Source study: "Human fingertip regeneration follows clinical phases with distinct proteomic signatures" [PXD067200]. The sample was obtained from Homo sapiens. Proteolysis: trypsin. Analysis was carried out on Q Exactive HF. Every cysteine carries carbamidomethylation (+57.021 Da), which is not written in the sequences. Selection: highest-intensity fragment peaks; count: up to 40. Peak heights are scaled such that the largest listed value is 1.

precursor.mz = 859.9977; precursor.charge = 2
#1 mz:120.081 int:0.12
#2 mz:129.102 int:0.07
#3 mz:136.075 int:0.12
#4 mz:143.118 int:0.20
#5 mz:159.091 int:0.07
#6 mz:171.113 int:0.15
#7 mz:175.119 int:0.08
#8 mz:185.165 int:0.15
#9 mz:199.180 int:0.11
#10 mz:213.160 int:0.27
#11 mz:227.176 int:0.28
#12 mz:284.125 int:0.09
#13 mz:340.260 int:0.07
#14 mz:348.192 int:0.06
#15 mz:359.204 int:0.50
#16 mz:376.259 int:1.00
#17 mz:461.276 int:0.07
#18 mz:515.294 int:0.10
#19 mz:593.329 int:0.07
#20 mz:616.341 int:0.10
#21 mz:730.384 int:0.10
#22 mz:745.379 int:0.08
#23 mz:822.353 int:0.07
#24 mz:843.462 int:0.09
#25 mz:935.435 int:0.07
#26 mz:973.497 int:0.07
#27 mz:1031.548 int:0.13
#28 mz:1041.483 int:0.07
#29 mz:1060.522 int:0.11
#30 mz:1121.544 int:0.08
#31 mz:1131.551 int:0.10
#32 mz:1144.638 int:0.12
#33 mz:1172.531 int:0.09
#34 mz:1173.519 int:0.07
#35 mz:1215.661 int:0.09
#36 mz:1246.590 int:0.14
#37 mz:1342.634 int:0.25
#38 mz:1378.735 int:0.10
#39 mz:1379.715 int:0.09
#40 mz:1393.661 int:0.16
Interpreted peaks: y1 (175.119); y3 (359.204); y5 (515.294); b2 (227.176); b3 (340.260); a2 (199.180); imm. Y (136.075)
Best hit: LLIKYASQSISGVPSR, 0.90
Modified residues: none | Formula: C77H131N21O23 | Error: +4.8 ppm | Intensity explained: 22% | Cleavages seen: 5 of 15 | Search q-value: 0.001 | Residues whose order the peaks leave open: K4-S11, G12-V13, P14-S15